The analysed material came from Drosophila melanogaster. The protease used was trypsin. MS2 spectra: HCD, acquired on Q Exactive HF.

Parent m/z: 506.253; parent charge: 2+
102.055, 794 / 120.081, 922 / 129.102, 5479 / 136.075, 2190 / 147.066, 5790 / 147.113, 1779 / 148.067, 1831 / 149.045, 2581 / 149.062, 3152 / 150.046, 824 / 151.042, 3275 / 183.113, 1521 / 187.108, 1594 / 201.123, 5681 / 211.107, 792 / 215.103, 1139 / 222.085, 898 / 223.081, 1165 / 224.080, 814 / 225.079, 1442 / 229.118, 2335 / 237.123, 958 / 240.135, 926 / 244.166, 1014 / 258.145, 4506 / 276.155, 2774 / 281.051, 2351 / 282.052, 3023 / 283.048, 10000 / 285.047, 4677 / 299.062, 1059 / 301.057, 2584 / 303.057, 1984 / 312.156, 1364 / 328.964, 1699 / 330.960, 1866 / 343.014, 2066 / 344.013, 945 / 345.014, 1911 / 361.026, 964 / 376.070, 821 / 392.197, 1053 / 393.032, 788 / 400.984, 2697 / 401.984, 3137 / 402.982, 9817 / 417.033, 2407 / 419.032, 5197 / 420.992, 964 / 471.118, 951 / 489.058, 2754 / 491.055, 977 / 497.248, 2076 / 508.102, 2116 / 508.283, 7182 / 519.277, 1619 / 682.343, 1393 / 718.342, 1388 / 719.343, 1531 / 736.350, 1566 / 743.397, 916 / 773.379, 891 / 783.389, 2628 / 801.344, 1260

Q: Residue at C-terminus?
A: K, that is, lysine.

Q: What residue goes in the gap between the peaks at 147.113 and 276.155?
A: The gap is 129.042, which matches glutamate (E), residue mass 129.043.

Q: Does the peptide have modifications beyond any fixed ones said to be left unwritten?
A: Modifications to report: none.

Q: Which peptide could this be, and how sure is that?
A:
  EVTYKDEK, confident, 98%

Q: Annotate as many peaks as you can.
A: a(1)+ (102.055), y(1)-H2O+ (129.102), imm Y (136.075), y(1)+ (147.113), a(2)+ (201.123), b(2)-H2O+ (211.107), b(2)+ (229.118), y(2)-H2O+ (258.145), y(2)+ (276.155), b(3)-H2O+ (312.156), y(6)++ (392.197), prec-H2O++ (497.248), y(4)+ (519.277), y(5)+ (682.343), b(6)-H2O+ (718.342), b(6)+ (736.350), y(6)+ (783.389)

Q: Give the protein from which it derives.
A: Heat shock 70 kDa protein cognate 4 (Hsc70-4, P11147), residues 104 to 111.